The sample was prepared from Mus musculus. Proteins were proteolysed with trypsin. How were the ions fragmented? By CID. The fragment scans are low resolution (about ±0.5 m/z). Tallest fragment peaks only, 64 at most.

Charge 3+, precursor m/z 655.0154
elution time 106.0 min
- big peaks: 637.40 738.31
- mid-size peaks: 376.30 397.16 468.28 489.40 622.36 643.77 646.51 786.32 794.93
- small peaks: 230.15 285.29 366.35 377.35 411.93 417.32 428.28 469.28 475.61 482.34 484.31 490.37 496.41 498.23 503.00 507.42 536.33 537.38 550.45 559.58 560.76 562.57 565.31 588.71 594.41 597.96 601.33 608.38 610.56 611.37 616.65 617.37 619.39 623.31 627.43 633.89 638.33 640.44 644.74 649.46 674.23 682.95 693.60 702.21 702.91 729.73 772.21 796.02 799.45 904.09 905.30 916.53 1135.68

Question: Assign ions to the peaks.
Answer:
y(1) +K[TMT6plex]: 376.30
y(2) +I: 489.40
y(3) +Q: 617.37
y(4)++ +N: 366.35
b(3) +[TMT6plex]-HPY: 627.43
b(6)++ +FDD: 503.00
b(7)++ +L: 559.58
b(10)++ +DNQ: 738.31
y(1) M+1: 377.35
y(2) M+1: 490.37

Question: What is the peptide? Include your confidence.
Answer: [TMT6plex]-HPYFDDLDNQIK[TMT6plex] - 0.99

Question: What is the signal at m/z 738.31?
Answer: That's b(10)++ at m/z 738.31, in other words the first 10 residues (HPYFDDLDNQ), charge 2+.